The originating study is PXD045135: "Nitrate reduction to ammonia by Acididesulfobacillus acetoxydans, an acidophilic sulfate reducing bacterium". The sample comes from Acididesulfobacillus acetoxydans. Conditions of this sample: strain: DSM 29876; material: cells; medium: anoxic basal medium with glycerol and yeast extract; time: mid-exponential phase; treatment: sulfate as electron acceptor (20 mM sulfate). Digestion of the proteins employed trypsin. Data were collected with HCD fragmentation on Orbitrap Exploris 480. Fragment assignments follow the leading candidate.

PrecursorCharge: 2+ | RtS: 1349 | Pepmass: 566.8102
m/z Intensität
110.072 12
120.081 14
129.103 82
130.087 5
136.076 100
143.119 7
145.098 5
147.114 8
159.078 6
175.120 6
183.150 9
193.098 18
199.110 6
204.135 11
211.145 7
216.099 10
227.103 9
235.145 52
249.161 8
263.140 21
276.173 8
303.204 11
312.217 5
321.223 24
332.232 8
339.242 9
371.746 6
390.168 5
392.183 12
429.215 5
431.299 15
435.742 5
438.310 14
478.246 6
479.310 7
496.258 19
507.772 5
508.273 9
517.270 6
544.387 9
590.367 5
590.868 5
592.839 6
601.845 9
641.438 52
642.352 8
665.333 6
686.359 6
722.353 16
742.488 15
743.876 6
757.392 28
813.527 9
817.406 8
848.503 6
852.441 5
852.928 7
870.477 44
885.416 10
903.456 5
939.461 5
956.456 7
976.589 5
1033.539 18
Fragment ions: imm. F at 120.081, y1-H2O at 129.103, y1-NH3 at 130.087, imm. Y at 136.076, y1 at 147.114, y2 at 204.135, a2 at 235.145, b2 at 263.140, y3 at 332.232, int YLD at 392.183, y7++ at 435.742, y8-H2O++ at 508.273, y8++ at 517.270, y6 at 757.392, y7 at 870.477, y8 at 1033.539
Possible identities:
- VYLDYFKGK	0.99
Molecular formula: C56H81N11O14
Monoisotopic mass: 1131.5964 Da
Intensity explained: 49%
Bonds covered: 6 of 8
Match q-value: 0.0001
Measured neutral mass: 1131.606 Da
Looks chimeric with: GYKFPEYATPIKVGK [z=3] - y3 at 303.204, y4 at 431.299, b4 at 496.258, y5 at 544.387, y6 at 641.438, b6 at 722.353, y7 at 742.488, y8 at 813.527, b7 at 885.416, b8 at 956.456, y9 at 976.589